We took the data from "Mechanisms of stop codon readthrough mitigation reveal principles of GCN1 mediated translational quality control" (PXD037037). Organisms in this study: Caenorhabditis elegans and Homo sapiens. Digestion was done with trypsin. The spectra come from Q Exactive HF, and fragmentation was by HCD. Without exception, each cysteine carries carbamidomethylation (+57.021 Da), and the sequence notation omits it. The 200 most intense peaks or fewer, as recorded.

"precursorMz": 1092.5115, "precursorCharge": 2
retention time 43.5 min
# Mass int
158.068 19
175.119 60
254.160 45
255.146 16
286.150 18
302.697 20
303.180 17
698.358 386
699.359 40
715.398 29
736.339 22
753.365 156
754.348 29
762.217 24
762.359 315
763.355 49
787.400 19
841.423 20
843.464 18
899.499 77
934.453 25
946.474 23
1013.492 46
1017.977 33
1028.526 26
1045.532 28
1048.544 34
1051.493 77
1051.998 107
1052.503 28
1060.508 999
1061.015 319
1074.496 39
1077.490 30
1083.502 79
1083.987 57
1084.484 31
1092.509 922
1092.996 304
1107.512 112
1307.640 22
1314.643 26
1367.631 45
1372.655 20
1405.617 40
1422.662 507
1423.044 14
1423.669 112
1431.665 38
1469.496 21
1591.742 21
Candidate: RPAAAGNDAAPDVTDPSQM(ox)QR (probable, 90%)
Modified residues: oxidation on M19
Formula: C87H142N30O34S
Mass error: +2.7 ppm
Matched intensity: 78%
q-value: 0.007
Source protein: Mitochondrial import receptor subunit TOM20 homolog (tomm-20, Q19766)
Position in protein: 62-82
Neutral mass: 2183.008 Da
Stretches of unproven order: R1-P2, A3-D8, A9-D12, V13-T14, P16-M19
Peak assignments:
- 1060.508: precursor-CH4SO^2+
- 1092.509: precursor^2+
- 1422.662: b15
- 698.358: y6-CH4SO
- 1061.015: precursor-CH4SO^2+ M+1
- 762.359: y6
- 753.365: b8
- 1423.669: b15 M+1
- 1107.512: b12
- 1083.502: precursor-H2O^2+
- 175.119: y1
- 1083.987: precursor-NH3^2+
- 254.160: b2
- 699.359: y6-CH4SO M+1
- 1405.617: b15-NH3
- 1431.665: y13
- 1084.484: precursor-NH3^2+ M+1
- 1077.490: y9
- 1307.640: b14
- 736.339: b8-NH3
- 286.150: y2-NH3
- 303.180: y2